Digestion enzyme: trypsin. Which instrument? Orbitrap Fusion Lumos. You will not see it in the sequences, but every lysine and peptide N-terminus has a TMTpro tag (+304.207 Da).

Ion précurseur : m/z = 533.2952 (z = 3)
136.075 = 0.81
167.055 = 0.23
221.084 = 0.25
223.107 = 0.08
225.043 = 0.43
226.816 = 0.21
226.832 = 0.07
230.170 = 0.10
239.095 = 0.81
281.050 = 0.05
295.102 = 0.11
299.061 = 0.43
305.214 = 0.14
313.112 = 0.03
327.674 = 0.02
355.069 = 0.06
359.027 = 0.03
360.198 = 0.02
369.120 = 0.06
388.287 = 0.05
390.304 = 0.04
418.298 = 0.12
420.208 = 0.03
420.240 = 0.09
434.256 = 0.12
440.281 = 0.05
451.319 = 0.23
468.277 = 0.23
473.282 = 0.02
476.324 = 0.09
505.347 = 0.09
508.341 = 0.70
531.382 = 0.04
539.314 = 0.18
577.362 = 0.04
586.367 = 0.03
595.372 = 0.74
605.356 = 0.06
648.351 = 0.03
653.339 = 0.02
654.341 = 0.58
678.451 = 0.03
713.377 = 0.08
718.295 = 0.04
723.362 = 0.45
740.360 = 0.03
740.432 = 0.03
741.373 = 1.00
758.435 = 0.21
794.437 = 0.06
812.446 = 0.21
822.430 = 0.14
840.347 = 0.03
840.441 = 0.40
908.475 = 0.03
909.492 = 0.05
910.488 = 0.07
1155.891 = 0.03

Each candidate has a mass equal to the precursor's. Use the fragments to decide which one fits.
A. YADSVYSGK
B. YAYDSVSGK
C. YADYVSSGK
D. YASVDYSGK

Answer A: YADSVYSGK. The matched b and y ions number 9 for A, 5 for B, 6 for C and 7 for D.

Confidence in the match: 99%
Fragment assignments: 741.373 (b4), 136.075 (imm. Y), 595.372 (y3), 508.341 (y2), 654.341 (b3), 723.362 (b4-H2O), 840.441 (b5), 468.277 (b1), 451.319 (y1), 758.435 (y4), 812.446 (a5), 539.314 (b2), 305.214 (cleaved tag), 822.430 (b5-H2O), 713.377 (a4), 440.281 (a1), 577.362 (y3-H2O), 740.432 (y4-H2O)